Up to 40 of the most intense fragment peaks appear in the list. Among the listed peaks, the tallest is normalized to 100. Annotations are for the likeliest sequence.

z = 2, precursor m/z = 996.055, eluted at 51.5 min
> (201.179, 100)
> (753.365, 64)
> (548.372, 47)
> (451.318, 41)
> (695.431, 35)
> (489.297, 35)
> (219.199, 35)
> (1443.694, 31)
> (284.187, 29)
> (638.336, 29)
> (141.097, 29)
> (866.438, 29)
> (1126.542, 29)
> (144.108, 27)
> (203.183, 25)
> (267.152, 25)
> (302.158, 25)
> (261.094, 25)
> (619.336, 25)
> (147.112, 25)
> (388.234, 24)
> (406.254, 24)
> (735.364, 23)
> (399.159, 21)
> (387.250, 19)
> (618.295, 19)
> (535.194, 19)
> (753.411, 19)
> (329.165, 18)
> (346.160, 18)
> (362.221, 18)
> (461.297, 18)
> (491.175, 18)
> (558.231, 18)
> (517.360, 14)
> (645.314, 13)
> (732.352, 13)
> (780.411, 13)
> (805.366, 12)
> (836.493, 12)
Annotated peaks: y1 451.318, y2 548.372, y3 695.431, b1 406.254, b3 638.336, b4 753.365, b5 866.438, b7 1126.542, b10 1443.694, b2-H2O 489.297, b4-H2O 735.364
Shortlist: {"(itraq8)-TTMDLMEGIFPK(itraq8)": 0.99}
Modified residues: an iTRAQ 8-plex tag on the N-terminus and an iTRAQ 8-plex tag on K12 | Calculated monoisotopic mass: 1990.0729 Da | Share of listed intensity explained: 36% | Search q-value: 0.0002 | Source protein: Protein Shroom2 (Shroom2, Q7TP36) | Position in protein: 1117-1128 | Organism: Rattus norvegicus | Order not fixed by the main ion series: T2-M3, M6-E7, G8-I9

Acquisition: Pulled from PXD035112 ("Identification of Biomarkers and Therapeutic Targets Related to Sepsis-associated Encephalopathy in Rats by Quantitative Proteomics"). The biological material was derived from Rattus norvegicus. The proteins were cleaved with trypsin. Instrument used: TripleTOF 5600.